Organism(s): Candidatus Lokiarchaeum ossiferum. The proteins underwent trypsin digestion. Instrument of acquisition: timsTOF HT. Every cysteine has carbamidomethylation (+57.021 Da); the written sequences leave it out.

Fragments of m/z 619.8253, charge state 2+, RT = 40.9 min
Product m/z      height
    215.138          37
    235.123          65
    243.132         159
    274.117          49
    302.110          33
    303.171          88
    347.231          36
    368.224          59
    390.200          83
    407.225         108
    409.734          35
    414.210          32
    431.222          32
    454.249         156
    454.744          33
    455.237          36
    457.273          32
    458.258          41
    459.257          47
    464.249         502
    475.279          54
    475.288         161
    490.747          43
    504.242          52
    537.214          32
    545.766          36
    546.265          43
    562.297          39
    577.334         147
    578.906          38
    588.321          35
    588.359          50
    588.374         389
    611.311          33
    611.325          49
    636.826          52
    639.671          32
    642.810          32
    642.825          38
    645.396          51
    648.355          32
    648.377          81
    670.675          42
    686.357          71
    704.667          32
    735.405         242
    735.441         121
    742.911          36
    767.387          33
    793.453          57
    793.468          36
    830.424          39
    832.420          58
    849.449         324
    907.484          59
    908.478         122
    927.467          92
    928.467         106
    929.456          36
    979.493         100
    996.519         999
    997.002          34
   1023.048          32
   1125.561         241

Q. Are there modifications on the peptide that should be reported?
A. Yes. To be listed: deamidation on Q2.

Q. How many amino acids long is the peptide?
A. It contains 11 residues.

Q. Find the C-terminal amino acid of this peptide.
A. That is lysine (K).

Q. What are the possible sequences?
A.
1. IQ(deam)FNSAIGPYK (prob. 99%)

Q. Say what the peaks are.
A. a2 (215.138), b2 (243.132), b3 (390.200), y3 (407.225), y4 (464.249), b4 (504.242), y5 (577.334), prec-NH3(2+) (611.311), y6 (648.377), y7 (735.405), b8 (832.420), y8 (849.449), b9 (929.456), y9-NH3 (979.493), y9 (996.519), y10 (1125.561)

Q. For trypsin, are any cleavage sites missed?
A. It has none.

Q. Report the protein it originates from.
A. Glutamate dehydrogenase (NEF87_004433, A0ABY6HX95), residues 80 to 90.

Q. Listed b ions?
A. b2, b3, b4, b8 and b9.